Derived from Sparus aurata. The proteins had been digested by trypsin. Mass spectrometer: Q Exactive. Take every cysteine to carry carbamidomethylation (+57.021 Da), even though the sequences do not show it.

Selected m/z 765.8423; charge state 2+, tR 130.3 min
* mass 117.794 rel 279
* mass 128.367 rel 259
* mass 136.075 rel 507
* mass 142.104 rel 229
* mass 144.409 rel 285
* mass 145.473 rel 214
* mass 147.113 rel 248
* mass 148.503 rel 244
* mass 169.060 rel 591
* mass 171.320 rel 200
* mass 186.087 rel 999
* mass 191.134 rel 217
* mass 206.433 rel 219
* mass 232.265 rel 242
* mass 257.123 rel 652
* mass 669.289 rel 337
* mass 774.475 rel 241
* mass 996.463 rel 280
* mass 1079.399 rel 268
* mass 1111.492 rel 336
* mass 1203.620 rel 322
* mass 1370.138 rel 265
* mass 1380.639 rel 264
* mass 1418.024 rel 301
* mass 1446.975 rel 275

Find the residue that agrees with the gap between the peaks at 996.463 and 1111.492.
Taking the difference yields 115.029, in agreement with aspartate (D), residue mass 115.027.

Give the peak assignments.
147.113 -> y1 +K, 669.289 -> y5, 996.463 -> y8 +DLV, 1111.492 -> y9 +D, 186.087 -> b2 +GQ, 257.123 -> b3 +A, 169.060 -> b2-17, 136.075 -> imm Y

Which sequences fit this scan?
1. GQAYDDLVDEFMK (99%)

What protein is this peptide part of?
Malic enzyme (ME1, A0A671WGN2), residues 261 to 273.

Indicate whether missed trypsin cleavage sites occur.
No, none.